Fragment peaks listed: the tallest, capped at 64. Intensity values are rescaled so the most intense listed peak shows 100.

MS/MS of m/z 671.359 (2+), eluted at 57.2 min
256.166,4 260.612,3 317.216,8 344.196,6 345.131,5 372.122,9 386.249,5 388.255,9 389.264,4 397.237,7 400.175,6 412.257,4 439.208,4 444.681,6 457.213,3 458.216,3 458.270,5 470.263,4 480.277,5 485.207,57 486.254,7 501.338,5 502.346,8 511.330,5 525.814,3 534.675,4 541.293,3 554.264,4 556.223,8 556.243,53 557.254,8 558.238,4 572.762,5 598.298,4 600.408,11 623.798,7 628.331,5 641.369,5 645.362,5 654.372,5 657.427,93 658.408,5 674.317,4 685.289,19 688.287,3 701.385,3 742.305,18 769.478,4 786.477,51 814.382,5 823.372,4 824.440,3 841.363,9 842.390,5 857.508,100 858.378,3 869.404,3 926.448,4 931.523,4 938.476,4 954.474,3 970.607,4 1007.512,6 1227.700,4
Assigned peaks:
y3 +AVK	317.216
y4 +A	388.255
y5 +I	501.338
y6 +V	600.408
y7 +G	657.427
y8 +E	786.477
y9 +A	857.508
b3 +C[+39.9949]DI	372.122
b4 +I	485.207
b5 +A	556.243
b6 +E	685.289
b7 +G	742.305
b8-H2O	823.372
a4	457.213
internal IAA	256.166
Hits:
- C[+39.9949]DIIAEGVIAAVK 0.70
Observed mass: 1340.703 Da

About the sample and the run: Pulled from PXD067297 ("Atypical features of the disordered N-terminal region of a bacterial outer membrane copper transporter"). organism=Caulobacter vibrioides NA1000. The sample: strain: NA1000; medium: PYE. The proteins were cleaved with trypsin. The data come from timsTOF Pro.